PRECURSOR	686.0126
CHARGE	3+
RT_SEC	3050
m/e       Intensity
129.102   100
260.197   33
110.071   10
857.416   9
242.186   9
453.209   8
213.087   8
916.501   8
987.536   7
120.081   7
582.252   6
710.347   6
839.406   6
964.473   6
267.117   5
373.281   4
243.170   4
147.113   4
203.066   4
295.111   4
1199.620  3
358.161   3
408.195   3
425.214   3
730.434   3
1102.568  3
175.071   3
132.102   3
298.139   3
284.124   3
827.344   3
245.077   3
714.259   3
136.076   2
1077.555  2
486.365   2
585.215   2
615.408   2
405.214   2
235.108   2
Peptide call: DSLHEKFPDAGEDELLKI, probability 0.99
Modified residues: none
Chemical formula: C91H142N22O32
Theoretical neutral mass: 2055.0161 Da
Mass error: -0.0 ppm
Matched intensity: 56%
Source protein: Ras GTPase-activating-like protein IQGAP1 (IQGAP1, P46940)
Organism: Homo sapiens
Precursor neutral mass: 2055.016 Da
Peak assignments:
- y1, 132.102
- y2, 260.197
- y3, 373.281
- y4, 486.365
- y5, 615.408
- y6, 730.434
- y8, 916.501
- y9, 987.536
- y10, 1102.568
- y11, 1199.620
- b2, 203.066
- b4, 453.209
- b5, 582.252
- b6, 710.347
- b7, 857.416
- y2-H2O, 242.186
- y2-NH3, 243.170
- b3-H2O, 298.139
- b7-H2O, 839.406
- a2, 175.071
- a4, 425.214
- int PD, 213.087
- int ED, 245.077
- int PDA, 284.124
- int DEL, 358.161
- int EKF, 405.214
- int PDAGED, 585.215
- H immonium, 110.071
- F immonium, 120.081

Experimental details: The sample was sourced from Homo sapiens. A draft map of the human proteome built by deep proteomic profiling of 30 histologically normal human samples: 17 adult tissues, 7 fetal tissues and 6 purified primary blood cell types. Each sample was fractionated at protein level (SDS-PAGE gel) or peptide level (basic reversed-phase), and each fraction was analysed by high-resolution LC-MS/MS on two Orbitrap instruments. Recorded for this sample: clinical group: histologically normal; time: adult; material: B cells; extract: basic reversed-phase peptide fractionation; method: basic reversed-phase fractionation, LTQ Orbitrap Velos; fraction: 32. The peptide ions were fragmented by HCD.